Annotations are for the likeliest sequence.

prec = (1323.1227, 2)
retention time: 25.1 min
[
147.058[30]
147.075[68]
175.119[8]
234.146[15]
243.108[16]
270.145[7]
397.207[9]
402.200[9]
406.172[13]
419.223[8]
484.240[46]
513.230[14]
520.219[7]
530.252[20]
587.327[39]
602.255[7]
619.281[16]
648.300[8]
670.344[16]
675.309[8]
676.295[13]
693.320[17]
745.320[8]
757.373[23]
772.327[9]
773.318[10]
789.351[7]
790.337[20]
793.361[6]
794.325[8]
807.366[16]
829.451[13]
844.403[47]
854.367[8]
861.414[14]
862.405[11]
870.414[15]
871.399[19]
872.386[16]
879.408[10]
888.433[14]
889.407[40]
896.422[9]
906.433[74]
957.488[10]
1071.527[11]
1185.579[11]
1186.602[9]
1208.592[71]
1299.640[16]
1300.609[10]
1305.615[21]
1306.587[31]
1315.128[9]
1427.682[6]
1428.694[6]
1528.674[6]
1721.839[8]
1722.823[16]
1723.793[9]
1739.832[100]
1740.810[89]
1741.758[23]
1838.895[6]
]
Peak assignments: [(234.146, "y2"), (397.207, "y3"), (484.240, "y4"), (670.344, "y6"), (757.373, "y7"), (844.403, "y8"), (957.488, "y9"), (1071.527, "y10"), (1185.579, "y11"), (1427.682, "y13"), (1739.832, "y16"), (870.414, "y16++"), (1838.895, "y17"), (402.200, "b4"), (530.252, "b5"), (693.320, "b6"), (807.366, "b7"), (906.433, "b8"), (861.414, "y16-H2O++"), (270.145, "b3-H2O"), (513.230, "b5-NH3"), (675.309, "b6-H2O"), (676.295, "b6-NH3"), (789.351, "b7-H2O"), (790.337, "b7-NH3"), (888.433, "b8-H2O"), (889.407, "b8-NH3"), (147.075, "a2"), (243.108, "internal NQ"), (406.172, "internal NQY"), (520.219, "internal NQYN"), (1428.694, "y13 isotope")]
Best candidate: SSLNQYNVPNTQNNNLSSSVSYSK, 0.99
Modified residues: none
Formula: C110H173N33O43
Theoretical neutral mass: 2644.2365 Da
Mass error: -2.1 ppm
Intensity explained: 55%
Cleavages seen: 15 of 23
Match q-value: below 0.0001
Source protein: LPS-assembly protein LptD central domain-containing protein (Celly_2601, F0R9S3)
Protein positions: 394-417
Precursor neutral mass: 2644.231 Da
Order not shown by the fragments: S1-N4, P9-T11, Q12-N13, S19-V20, S23-K24

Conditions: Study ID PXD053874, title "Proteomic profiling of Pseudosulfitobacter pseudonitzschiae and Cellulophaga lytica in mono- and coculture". Organisms in this study: Cellulophaga lytica and Pseudosulfitobacter pseudonitzschiae. Recorded for this sample: material: cells from agar colonies; medium: RMAR agar (1.2% agar). Cleaved with trypsin. Instrument: Orbitrap Exploris 480, HCD.